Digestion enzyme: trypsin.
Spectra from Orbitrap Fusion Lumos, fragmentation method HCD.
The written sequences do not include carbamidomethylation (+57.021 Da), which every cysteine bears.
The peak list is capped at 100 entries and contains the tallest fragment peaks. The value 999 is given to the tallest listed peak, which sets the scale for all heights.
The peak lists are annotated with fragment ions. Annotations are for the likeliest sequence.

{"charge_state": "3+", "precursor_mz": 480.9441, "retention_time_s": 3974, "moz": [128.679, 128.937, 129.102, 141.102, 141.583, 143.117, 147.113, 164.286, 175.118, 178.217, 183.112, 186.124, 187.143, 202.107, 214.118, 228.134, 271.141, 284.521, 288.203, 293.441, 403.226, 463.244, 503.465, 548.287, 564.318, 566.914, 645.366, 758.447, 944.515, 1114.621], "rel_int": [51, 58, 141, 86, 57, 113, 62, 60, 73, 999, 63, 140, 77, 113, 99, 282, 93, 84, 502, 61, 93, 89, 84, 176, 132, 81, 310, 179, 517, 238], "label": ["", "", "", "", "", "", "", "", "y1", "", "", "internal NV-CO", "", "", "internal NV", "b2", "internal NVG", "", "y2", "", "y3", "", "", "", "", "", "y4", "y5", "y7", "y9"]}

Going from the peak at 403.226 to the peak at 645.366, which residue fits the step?
The gap is 242.140, which matches lysine (K) with a diglycine remnant of ubiquitin, residue mass 242.138.

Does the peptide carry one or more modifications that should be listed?
Yes. Reportable: a diglycine remnant of ubiquitin on K9.

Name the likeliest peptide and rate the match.
#1 INVGIGEIK[GG]DIR, 0.99